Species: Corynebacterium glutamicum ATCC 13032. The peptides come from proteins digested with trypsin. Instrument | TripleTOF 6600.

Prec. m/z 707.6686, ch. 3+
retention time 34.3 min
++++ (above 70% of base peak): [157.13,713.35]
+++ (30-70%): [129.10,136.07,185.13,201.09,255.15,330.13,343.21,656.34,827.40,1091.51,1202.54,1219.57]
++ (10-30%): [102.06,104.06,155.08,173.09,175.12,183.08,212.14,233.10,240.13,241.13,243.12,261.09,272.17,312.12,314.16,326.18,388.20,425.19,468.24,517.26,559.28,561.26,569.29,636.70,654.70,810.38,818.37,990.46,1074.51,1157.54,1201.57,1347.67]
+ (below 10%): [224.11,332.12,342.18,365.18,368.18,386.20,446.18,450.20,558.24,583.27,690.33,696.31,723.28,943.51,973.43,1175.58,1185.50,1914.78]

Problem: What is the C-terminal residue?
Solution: Arginine, i.e. R.

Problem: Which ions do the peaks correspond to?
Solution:
m/z 136.07: immonium Y
m/z 157.13: a2
m/z 173.09: internal-EA-CO
m/z 175.12: y1
m/z 185.13: b2
m/z 201.09: internal-EA
m/z 255.15: y2-NH3
m/z 261.09: internal-EM
m/z 272.17: y2
m/z 326.18: y3-NH3
m/z 343.21: y3
m/z 386.20: internal-EKQ
m/z 559.28: y5
m/z 656.34: y6
m/z 696.31: b12-NH3^2
m/z 713.35: y7
m/z 810.38: y8-NH3
m/z 827.40: y8
m/z 973.43: y9-NH3
m/z 990.46: y9
m/z 1091.51: y10
m/z 1201.57: y11-H2O
m/z 1202.54: y11-NH3
m/z 1219.57: y11
m/z 1347.67: y12

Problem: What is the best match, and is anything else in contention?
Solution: AIEAEMEKQTYNGPSEAPR
Est. probability: 0.99

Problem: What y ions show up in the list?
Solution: y1, y2, y3, y5, y6, y7, y8, y9, y10, y11 and y12.

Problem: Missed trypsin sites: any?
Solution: 1, located after K8.